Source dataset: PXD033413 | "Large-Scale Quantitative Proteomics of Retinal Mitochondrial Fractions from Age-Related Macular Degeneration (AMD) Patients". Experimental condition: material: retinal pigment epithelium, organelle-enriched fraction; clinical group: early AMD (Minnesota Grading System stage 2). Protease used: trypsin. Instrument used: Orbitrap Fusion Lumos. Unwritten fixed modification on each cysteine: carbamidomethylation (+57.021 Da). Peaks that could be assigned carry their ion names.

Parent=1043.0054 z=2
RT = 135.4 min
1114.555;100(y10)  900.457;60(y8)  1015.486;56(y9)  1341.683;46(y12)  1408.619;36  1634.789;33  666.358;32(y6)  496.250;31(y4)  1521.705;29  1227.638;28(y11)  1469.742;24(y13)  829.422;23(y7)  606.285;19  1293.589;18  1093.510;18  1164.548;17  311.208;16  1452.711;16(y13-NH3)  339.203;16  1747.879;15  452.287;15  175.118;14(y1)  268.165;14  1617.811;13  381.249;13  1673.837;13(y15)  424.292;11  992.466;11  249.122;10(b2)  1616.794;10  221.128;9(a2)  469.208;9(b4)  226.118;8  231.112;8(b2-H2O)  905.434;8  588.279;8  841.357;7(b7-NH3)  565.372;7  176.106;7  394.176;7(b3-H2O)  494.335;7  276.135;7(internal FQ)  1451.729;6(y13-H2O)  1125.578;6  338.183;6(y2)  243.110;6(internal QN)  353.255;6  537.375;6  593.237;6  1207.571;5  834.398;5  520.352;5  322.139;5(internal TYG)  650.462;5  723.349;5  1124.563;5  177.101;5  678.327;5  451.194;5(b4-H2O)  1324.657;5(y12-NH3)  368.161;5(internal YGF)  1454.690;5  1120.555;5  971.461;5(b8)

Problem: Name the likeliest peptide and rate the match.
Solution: {"FTYGFQNIVDAYGIGTYR": 0.99}
Likely also present: APGIILLDEATSALDTSNER (2+), giving b3 226.12, b4 339.20, b5 452.29, b6 565.37, y5 606.29, y7 834.40, y8 905.43, y9 992.47, y10 1093.51, y11 1164.55, y12 1293.59, y13 1408.62, y14 1521.71, y15 1634.79, y16 1747.88